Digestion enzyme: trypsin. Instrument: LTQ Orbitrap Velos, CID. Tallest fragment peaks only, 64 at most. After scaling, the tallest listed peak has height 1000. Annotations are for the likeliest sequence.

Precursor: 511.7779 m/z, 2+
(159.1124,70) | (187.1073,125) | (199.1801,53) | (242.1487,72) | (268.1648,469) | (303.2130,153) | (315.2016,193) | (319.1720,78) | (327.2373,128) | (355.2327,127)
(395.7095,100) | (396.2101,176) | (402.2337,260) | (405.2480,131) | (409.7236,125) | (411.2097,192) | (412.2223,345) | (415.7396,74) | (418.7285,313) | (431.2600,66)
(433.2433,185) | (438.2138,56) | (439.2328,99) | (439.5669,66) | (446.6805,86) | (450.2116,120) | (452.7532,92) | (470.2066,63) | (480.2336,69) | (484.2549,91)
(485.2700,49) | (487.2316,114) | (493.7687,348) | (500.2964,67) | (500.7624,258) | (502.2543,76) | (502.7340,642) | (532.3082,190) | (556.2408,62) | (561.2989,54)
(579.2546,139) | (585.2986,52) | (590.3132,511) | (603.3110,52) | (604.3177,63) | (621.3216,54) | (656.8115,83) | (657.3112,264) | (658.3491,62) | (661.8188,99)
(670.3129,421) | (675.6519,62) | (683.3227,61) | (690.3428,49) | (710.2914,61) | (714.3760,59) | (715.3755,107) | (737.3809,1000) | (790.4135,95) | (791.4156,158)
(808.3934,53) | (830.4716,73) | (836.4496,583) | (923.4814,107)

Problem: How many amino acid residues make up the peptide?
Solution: Peptide length = 10 residues.

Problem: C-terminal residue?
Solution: Residue: lysine (K).

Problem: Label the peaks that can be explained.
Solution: a2 = 159.1124, b2 = 187.1073, b3-H2O = 268.1648, y3 = 315.2016, y4 = 402.2337, a4 = 405.2480, y8-H2O(2+) = 409.7236, y8(2+) = 418.7285, b4 = 433.2433, y5-H2O = 485.2700, y6 = 590.3132, b6-H2O = 603.3110, b6 = 621.3216, b7-H2O = 690.3428, y7 = 737.3809, y8 = 836.4496, y9 = 923.4814

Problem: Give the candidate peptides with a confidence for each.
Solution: VSVFSTSPAK - 99%